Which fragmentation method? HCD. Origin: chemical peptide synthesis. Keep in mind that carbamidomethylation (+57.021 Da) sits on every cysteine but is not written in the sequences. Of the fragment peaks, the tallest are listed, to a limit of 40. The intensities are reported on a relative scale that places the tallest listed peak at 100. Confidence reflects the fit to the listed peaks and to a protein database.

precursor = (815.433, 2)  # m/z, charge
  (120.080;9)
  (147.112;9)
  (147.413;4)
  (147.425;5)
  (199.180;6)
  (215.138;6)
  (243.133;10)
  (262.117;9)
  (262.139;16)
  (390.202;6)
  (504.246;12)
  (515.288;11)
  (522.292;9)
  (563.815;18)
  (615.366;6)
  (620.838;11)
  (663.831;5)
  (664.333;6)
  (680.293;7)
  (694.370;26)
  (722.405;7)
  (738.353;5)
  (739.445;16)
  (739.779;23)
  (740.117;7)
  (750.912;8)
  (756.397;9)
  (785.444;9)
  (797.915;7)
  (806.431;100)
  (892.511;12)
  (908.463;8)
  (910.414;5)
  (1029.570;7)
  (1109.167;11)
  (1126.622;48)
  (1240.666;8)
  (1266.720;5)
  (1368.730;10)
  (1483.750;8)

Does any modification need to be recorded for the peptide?
Negative.

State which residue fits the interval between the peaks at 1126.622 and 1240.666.
They sit 114.044 apart, and that matches asparagine (N) (residue mass 114.043).

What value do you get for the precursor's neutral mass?
In daltons, 1628.851, from (m/z − 1.00728) × 2.

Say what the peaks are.
120.080 is imm(F), 147.112 is y1, 215.138 is a2, 243.133 is b2, 262.117 is internal-FN, 262.139 is y2, 390.202 is b3, 504.246 is b4, 515.288 is y9++, 522.292 is y4, 563.815 is y10++, 620.838 is y11++, 694.370 is y12++, 722.405 is y6, 738.353 is b6, 750.912 is y13++, 806.431 is prec-H2O++, 892.511 is y8, 908.463 is b8, 1029.570 is y9, 1126.622 is y10, 1240.666 is y11, 1368.730 is b12, 1483.750 is b13

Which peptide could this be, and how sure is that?
ELFNPHGISIFIDK
Probability correct: 99%